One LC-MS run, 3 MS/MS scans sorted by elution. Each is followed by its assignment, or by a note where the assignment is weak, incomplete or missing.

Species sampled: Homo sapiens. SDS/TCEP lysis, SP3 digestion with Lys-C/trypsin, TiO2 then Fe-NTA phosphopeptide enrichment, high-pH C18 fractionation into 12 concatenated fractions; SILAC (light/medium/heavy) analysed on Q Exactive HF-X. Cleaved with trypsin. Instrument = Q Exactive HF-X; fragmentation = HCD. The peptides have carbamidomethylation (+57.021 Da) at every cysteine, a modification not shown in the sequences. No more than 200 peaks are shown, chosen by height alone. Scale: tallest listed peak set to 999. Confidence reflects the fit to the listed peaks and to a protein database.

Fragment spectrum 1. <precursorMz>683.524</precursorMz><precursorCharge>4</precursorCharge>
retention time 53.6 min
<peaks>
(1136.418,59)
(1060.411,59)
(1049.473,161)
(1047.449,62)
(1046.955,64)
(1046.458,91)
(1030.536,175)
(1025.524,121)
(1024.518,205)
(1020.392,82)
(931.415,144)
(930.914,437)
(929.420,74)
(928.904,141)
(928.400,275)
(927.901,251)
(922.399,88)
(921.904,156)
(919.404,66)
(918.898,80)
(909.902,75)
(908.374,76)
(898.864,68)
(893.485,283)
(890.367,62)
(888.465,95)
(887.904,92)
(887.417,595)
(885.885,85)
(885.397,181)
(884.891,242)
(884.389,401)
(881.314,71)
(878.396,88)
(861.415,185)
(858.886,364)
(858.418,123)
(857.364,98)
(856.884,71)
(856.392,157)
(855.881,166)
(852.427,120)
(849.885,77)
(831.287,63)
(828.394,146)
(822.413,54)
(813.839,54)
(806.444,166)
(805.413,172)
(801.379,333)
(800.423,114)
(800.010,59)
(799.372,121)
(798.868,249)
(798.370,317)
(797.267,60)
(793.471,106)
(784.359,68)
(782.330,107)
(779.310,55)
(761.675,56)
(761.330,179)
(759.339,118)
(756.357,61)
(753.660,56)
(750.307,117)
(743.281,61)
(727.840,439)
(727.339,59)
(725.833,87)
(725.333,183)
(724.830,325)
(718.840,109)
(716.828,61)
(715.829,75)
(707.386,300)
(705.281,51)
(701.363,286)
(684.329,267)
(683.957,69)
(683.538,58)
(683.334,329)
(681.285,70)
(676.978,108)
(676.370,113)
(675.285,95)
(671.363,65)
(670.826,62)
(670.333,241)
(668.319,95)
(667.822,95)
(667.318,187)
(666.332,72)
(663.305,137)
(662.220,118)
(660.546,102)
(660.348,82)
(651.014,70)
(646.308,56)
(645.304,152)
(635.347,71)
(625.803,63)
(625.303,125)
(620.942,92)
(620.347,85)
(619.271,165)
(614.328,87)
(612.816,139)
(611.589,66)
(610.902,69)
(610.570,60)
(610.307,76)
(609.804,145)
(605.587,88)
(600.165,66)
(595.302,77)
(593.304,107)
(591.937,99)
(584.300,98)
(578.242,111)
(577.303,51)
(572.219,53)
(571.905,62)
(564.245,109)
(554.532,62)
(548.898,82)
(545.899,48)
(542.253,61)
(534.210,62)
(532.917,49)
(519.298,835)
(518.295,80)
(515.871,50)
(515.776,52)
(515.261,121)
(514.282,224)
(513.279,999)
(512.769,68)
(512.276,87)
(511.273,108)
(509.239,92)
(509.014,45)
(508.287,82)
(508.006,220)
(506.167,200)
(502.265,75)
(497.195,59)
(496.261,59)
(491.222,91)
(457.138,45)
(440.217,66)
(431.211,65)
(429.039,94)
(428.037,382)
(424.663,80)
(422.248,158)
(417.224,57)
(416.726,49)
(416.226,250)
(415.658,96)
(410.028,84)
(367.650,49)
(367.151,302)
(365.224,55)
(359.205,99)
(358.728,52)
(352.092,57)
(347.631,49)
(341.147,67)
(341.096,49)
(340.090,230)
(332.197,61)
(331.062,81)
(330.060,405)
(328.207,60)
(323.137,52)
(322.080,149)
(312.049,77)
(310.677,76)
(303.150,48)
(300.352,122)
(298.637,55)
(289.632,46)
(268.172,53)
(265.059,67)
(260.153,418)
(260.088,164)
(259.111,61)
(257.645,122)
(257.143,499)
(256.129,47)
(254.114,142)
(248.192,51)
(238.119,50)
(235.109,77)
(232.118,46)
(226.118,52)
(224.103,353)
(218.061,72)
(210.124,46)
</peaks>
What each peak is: 359.205 is y3 +PSR | 416.226 is y4 +G | 513.279 is y5 +P | 257.143 is y5(2+) | 614.328 is y6 +T | 701.363 is y7 +S | 800.423 is y8 +V | 1024.518 is y10 +HS | 512.769 is y10(2+) | 609.804 is y12(2+) +GH | 667.318 is y13(2+) +D | 724.830 is y14(2+) +D | 798.370 is y15(2+) +F | 855.881 is y16(2+) +D | 884.389 is y17(2+) +G | 927.901 is y18(2+) +S | 715.829 is y14-18(2+) | 918.898 is y18-18(2+) | 322.080 is b3-98 | 506.167 is b5-98 | 238.119 is int. TPG-18 | 256.129 is int. TPG | 260.088 is int. SGD | 352.092 is int. S[+79.9663]PS | 257.645 is y5(2+) isotope | 514.282 is y5 isotope | 610.307 is y12(2+) isotope | 667.822 is y13(2+) isotope | 668.319 is y13(2+) 2nd isotope | 725.333 is y14(2+) isotope | 725.833 is y14(2+) 2nd isotope | 798.868 is y15(2+) isotope | 799.372 is y15(2+) 2nd isotope | 884.891 is y17(2+) isotope | 885.397 is y17(2+) 2nd isotope | 919.404 is y18-18(2+) isotope | 928.400 is y18(2+) isotope | 928.904 is y18(2+) 2nd isotope | 1025.524 is y10 isotope
Candidates:
#1 AT[+79.9663]S[+79.9663]PSSSVSGDFDDGHHSVSTPGPSR (outside chance, 35%)
#2 ATS[+79.9663]PS[+79.9663]SSVSGDFDDGHHSVSTPGPSR (outside chance, 20%)
#3 ATS[+79.9663]PSSS[+79.9663]VSGDFDDGHHSVSTPGPSR (outside chance, 15%)
#4 ATS[+79.9663]PSS[+79.9663]SVSGDFDDGHHSVSTPGPSR (outside chance, 10%)
#5 something else (outside chance, 20%)
The peaks do not settle the modification site.
From protein: Protein polybromo-1 (PBRM1, Q86U86); Organism: Homo sapiens

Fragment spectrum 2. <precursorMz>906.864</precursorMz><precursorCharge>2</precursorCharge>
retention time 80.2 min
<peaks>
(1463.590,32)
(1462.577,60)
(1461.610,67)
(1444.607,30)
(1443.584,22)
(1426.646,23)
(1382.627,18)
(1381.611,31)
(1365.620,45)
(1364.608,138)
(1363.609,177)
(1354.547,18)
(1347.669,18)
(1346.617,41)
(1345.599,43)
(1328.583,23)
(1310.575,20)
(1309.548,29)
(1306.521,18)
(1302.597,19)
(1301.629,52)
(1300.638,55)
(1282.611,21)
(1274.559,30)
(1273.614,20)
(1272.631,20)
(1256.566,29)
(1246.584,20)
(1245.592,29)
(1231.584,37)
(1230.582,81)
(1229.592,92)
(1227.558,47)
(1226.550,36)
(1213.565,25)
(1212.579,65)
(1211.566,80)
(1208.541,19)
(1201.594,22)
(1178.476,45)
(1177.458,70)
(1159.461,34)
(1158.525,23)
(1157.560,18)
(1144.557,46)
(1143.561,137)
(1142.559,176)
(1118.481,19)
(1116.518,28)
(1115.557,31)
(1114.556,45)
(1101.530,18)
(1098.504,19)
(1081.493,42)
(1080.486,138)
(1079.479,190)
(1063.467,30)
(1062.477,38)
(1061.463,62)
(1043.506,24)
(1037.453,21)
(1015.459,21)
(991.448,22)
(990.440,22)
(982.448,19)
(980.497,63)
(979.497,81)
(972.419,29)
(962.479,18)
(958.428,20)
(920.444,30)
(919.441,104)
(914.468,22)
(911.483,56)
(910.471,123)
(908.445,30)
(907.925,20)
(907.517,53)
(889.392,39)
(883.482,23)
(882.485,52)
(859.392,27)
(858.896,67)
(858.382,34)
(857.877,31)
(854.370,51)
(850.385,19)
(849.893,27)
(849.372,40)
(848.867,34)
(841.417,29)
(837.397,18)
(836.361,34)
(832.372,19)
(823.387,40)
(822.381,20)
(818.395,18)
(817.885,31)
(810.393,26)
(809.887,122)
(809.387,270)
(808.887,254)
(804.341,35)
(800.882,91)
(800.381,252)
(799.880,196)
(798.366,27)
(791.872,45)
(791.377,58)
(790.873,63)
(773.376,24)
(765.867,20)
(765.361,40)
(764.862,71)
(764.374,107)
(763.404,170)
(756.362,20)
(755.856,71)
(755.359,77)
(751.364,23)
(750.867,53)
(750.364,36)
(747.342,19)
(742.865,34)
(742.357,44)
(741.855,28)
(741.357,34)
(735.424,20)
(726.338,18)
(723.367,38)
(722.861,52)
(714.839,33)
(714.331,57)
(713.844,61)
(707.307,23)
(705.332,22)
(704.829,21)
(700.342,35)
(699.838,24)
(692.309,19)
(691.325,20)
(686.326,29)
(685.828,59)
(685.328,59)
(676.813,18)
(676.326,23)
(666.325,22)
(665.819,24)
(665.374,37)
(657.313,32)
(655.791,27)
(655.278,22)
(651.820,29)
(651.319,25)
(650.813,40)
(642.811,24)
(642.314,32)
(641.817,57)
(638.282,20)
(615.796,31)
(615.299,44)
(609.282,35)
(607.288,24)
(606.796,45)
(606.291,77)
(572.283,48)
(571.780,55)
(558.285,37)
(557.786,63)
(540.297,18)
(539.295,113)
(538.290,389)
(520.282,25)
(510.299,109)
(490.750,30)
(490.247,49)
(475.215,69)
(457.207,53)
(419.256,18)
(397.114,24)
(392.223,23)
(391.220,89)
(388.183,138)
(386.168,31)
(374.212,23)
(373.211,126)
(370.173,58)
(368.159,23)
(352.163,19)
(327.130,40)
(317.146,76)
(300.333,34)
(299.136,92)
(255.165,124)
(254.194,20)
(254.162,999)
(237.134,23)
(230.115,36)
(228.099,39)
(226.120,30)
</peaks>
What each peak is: 254.162 is b2 +RP | 391.220 is b3 +H | 538.290 is b4 +F | 763.404 is b6 +PQ | 910.471 is b7 +F | 230.115 is y3-18 | 317.146 is y4-98 | 397.114 is y4-18 | 388.183 is y5-98 | 475.215 is y6-98 | 638.282 is y7-98 | 1177.458 is y11-98 | 237.134 is b2-17 | 373.211 is b3-18 | 520.282 is b4-18 | 979.497 is b8-98 | 490.247 is b8-98(2+) | 1142.559 is b9-98 | 571.780 is b9-98(2+) | 1229.592 is b10-98 | 1309.548 is b10-18 | 615.299 is b10-98(2+) | 655.278 is b10-18(2+) | 650.813 is b11-98(2+) | 510.299 is a4 | 857.877 is precursor-98(2+) | 226.120 is int. PQ | 255.165 is b2 isotope | 374.212 is b3-18 isotope | 392.223 is b3 isotope | 490.750 is b8-98(2+) isotope | 539.295 is b4 isotope | 540.297 is b4 2nd isotope | 572.283 is b9-98(2+) isotope | 615.796 is b10-98(2+) isotope | 651.319 is b11-98(2+) isotope | 651.820 is b11-98(2+) 2nd isotope | 858.382 is precursor-98(2+) isotope | 980.497 is b8-98 isotope | 1143.561 is b9-98 isotope | 1144.557 is b9-98 2nd isotope
Candidates:
#1 RPHFPQFS[+79.9663]YSAS[+79.9663]GTA (uncertain, 60%)
#2 RPHFPQFS[+79.9663]YSASGT[+79.9663]A (outside chance, 35%)
The peaks do not settle the modification site.
From protein: RAC-alpha serine/threonine-protein kinase (AKT1, P31749); Organism: Homo sapiens

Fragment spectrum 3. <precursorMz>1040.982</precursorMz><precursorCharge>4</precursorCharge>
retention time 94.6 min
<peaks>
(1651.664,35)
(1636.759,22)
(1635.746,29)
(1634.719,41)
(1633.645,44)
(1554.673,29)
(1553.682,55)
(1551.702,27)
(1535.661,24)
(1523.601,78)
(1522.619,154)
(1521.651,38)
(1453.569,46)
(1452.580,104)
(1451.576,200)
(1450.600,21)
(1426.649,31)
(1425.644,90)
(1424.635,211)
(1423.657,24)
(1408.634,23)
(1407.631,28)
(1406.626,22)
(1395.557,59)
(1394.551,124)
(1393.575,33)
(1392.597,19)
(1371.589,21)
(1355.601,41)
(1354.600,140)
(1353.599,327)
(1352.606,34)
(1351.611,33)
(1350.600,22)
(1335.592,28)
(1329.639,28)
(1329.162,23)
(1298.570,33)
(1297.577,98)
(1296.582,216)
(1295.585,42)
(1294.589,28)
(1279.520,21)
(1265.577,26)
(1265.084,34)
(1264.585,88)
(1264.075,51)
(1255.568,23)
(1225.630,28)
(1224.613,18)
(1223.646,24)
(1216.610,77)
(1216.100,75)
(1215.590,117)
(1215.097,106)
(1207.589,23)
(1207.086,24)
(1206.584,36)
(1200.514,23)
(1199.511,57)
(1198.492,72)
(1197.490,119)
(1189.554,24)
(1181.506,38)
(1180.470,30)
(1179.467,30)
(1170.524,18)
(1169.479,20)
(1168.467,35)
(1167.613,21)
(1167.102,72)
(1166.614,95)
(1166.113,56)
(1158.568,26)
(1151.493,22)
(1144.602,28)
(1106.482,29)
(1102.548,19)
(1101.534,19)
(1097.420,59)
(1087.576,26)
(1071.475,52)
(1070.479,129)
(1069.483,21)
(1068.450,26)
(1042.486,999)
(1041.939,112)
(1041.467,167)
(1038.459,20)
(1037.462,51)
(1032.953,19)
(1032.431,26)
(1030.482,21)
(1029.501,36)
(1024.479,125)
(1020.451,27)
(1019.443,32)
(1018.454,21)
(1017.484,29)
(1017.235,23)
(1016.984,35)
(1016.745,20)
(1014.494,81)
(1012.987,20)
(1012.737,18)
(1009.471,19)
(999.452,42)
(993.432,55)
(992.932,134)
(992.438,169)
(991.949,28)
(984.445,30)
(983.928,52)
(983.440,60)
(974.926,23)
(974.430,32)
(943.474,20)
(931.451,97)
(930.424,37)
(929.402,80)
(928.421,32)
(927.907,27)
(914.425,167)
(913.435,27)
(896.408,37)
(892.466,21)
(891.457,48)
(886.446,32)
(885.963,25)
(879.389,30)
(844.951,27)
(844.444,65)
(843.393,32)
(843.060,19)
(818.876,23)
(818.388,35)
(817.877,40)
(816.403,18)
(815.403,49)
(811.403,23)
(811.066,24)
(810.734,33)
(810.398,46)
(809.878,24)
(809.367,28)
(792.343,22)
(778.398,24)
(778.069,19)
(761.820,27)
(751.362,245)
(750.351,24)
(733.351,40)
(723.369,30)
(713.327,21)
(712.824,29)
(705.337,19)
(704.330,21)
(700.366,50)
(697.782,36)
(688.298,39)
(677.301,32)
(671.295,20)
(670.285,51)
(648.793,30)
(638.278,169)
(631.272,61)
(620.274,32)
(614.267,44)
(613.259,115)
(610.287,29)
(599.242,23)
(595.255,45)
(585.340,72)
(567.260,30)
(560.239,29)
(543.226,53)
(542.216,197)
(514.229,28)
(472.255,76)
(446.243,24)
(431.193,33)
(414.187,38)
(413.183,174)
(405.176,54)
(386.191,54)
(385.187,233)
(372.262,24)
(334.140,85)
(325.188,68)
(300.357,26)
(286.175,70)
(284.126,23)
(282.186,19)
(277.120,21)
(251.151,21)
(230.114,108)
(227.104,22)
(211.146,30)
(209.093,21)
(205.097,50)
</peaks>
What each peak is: 372.262 is y3 +PKK | 446.243 is y7(2+) | 733.351 is y11(2+) | 1264.075 is y21(2+) | 843.060 is y21(3+) | 284.126 is b3 +EGP | 750.351 is b7 | 879.389 is b8 +E | 1037.462 is b10 +SA | 1197.490 is b11 +C | 599.242 is b11(2+) | 1407.631 is b13 +PL | 704.330 is b13(2+) | 1521.651 is b14 +N | 1634.719 is b15 +L | 817.877 is b15(2+) | 1635.746 is b29(2+) | 1215.097 is y21-98(2+) | 1255.568 is y21-17(2+) | 431.193 is b8-18(2+) | 1019.443 is b10-18 | 1179.467 is b11-18 | 809.367 is b15-17(2+) | 914.425 is b17-17(2+) | 843.393 is y21(3+) isotope | 1020.451 is b10-18 isotope | 1038.459 is b10 isotope | 1180.470 is b11-18 isotope | 1198.492 is b11 isotope | 1215.590 is y21-98(2+) isotope | 1216.100 is y21-98(2+) 2nd isotope | 1216.610 is y21-98(2+) 3rd isotope | 1264.585 is y21(2+) isotope | 1265.084 is y21(2+) 2nd isotope | 1265.577 is y21(2+) 3rd isotope | 1408.634 is b13 isotope
Candidates:
#1 EGPTDHLESACPLNLPLQNNHTAADMYLS[+79.9663]PVRS[+79.9663]PKK (uncertain, 40%)
#2 EGPTDHLESACPLNLPLQNNHTAADMY[+79.9663]LS[+79.9663]PVRSPKK (outside chance, 5%)
#3 EGPTDHLESACPLNLPLQNNHTAADMY[+79.9663]LSPVRS[+79.9663]PKK (outside chance, 5%)
#4 something else (uncertain, 50%)
The peaks do not settle the modification site.